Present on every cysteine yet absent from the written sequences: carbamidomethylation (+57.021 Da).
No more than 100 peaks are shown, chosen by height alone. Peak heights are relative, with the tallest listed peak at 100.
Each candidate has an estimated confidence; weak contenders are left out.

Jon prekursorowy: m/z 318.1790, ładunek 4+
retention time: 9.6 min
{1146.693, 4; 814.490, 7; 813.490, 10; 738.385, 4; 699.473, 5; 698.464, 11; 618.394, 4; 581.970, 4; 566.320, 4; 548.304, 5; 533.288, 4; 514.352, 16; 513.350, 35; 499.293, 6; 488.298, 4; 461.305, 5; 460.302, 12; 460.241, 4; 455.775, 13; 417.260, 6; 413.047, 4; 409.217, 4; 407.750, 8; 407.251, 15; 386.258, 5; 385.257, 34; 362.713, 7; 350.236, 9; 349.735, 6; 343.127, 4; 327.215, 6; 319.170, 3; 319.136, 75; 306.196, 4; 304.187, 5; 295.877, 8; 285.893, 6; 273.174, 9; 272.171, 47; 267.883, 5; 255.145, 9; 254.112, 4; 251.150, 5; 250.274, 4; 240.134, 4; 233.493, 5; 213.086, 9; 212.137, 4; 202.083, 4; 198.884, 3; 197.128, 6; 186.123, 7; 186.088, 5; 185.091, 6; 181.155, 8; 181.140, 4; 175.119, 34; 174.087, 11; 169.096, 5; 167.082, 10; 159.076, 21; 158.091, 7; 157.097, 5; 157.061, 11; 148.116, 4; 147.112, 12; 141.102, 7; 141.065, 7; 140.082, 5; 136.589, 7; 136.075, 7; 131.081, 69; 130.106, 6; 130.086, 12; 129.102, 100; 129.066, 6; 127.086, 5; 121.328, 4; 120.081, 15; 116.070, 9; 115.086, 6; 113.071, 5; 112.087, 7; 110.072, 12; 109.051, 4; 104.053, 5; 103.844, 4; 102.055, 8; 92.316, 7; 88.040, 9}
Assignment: SANSPDGKKLPR
Probability: 0.99
Elemental formula: C53H92N18O18 | Calculated monoisotopic mass: 1268.6837 Da | Precursor mass error: +2.5 ppm | Share of listed intensity explained: 49% | Bond coverage: 9 of 11 | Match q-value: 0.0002 | Protein's organism: Mus musculus | Neutral mass: 1268.687 Da | Order not shown by the fragments: S1-A2, G7-K8
Labelled peaks:
88.04  imm D
112.09  imm R-NH3
131.08  a2+
136.59  y2++
141.07  b2-H2O+
157.10  int SP-CO
158.09  y1-NH3+
159.08  b2+
167.08  int SP-H2O
174.09  int NS-CO
175.12  y1+
185.09  int SP
186.09  int AN
186.12  int GK
202.08  int NS
213.09  int PD
233.49  y6+++
255.15  y2-NH3+
272.17  y2+
273.17  y2+ iso1
304.19  y8+++
343.13  b4-NH3+
349.74  y6++
385.26  y3+
386.26  y3+ iso1
407.25  y7++
407.75  y7++ iso1
455.78  y8++
499.29  y9++
513.35  y4+
514.35  y4+ iso1
698.46  y6+
699.47  y6+ iso1
813.49  y7+
814.49  y7+ iso1

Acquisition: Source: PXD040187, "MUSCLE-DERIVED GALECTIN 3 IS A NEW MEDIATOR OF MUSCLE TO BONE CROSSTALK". The sample was obtained from Mus musculus. Proteins were subjected to digestion with trypsin. Data were collected on Q Exactive.